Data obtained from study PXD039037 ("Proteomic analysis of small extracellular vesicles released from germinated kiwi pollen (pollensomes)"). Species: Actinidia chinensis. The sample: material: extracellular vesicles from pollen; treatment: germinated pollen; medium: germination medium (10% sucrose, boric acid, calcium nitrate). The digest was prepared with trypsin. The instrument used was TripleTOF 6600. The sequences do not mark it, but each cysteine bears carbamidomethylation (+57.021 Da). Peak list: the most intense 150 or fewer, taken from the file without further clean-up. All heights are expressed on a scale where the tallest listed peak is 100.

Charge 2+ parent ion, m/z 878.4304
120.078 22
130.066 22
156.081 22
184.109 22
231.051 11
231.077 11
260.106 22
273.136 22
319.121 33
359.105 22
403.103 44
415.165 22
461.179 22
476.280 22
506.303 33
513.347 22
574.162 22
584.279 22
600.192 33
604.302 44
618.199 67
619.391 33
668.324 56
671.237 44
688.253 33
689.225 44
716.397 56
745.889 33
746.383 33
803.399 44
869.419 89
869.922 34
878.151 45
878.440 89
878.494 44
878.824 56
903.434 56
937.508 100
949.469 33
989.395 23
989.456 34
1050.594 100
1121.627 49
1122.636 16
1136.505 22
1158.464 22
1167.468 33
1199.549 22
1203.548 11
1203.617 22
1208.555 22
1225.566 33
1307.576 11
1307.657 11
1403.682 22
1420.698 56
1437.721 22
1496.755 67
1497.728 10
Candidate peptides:
#1 QMCNTALGIVHVLADN (prob. 99%)
Precursor error: +1.1 ppm | Intensity explained: 49% | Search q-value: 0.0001 | Source protein: Pectinesterase (CEY00_Acc29727, A0A2R6PDR9) | Position in protein: 168-183 | Protein's organism: Actinidia chinensis | Observed mass: 1754.846 Da
Fragment annotation:
* 260.11 = b2+
* 319.12 = y3+
* 403.10 = b3-NH3+
* 618.20 = b5-NH3+
* 668.32 = y6+
* 688.25 = b6-H2O+
* 689.23 = b6-NH3+
* 745.89 = b14-H2O++
* 746.38 = b14-NH3++
* 803.40 = b15-H2O++
* 869.42 = parent-H2O++
* 869.92 = parent-H2O++ iso1
* 937.51 = y9+
* 989.46 = b9+
* 1050.59 = y10+
* 1121.63 = y11+
* 1122.64 = y11+ iso1
* 1208.56 = b11-NH3+
* 1225.57 = b11+
* 1420.70 = b13-NH3+
* 1437.72 = b13+
* 1496.76 = y14+